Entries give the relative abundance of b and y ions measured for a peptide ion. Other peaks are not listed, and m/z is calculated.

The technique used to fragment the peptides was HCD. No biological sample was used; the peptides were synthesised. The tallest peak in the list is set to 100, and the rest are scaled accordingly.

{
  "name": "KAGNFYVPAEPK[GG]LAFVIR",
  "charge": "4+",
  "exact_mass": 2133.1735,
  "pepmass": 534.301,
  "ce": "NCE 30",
  "mz": [677.896, 529.329, 681.336, 518.272, 534.340, 1057.652, 605.377, 780.404, 718.461, 387.271, 175.119, 288.203, 341.171, 452.266, 727.430, 1186.694, 371.204, 593.851, 629.369, 480.803, 960.599, 1257.731],
  "I": [100.00, 62.99, 60.99, 46.00, 37.01, 33.01, 25.00, 21.00, 11.00, 9.00, 7.00, 7.00, 5.00, 5.00, 5.00, 5.00, 4.00, 4.00, 3.00, 2.00, 2.00, 2.00],
  "ann": ["y11(2+)", "y8(2+)", "b6", "b5", "y4", "y8", "y5", "b7", "y6", "y3", "y1", "y2", "b6(2+)", "y11(3+)", "y12(2+)", "y9", "b4", "y9(2+)", "y10(2+)", "y7(2+)", "y7", "y10"]
}

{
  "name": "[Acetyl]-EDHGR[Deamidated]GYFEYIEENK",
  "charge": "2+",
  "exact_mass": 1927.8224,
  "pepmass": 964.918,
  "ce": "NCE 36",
  "mz": [261.156, 424.146, 519.241, 481.168, 1134.449, 147.113, 632.325, 1291.584, 390.198, 858.338, 1297.512, 695.274, 795.388, 924.431, 1071.499, 1005.406],
  "I": [100.00, 73.00, 64.99, 58.01, 48.00, 40.99, 37.99, 37.99, 27.00, 14.00, 14.00, 12.00, 12.00, 11.00, 11.00, 9.00],
  "ann": ["y2", "b3", "y4", "b4", "b9", "y1", "y5", "y10", "y3", "b7", "b10", "b6", "y6", "y7", "y8", "b8"]
}

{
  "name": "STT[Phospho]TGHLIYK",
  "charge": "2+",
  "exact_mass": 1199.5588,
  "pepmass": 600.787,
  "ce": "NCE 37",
  "mz": [310.176, 147.113, 831.472, 730.425, 423.260, 673.403, 416.240, 365.716, 189.087, 337.205, 665.229, 778.313],
  "I": [100.00, 62.01, 37.01, 29.00, 23.00, 12.00, 7.00, 5.00, 3.00, 2.00, 2.00, 1.00],
  "ann": ["y2", "y1", "y7", "y6", "y3", "y5", "y7(2+)", "y6(2+)", "b2", "y5(2+)", "b6", "b7"]
}

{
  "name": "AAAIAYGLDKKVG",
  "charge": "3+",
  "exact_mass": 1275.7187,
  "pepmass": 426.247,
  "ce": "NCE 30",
  "mz": [475.769, 143.081, 440.250, 716.430, 950.531, 879.493, 532.311, 567.830, 431.298, 214.119, 358.719, 546.325, 303.203, 175.108, 327.203, 603.348, 659.409, 330.208, 1063.615],
  "I": [100.00, 96.00, 60.01, 56.98, 42.99, 37.99, 37.01, 31.01, 28.00, 26.00, 22.00, 18.01, 17.00, 15.00, 11.00, 10.00, 8.00, 2.00, 2.00],
  "ann": ["y9(2+)", "b2", "y8(2+)", "y7", "y9", "y8", "y10(2+)", "y11(2+)", "y4", "b3", "y7(2+)", "y5", "y3", "y2", "b4", "y12(2+)", "y6", "y6(2+)", "y10"]
}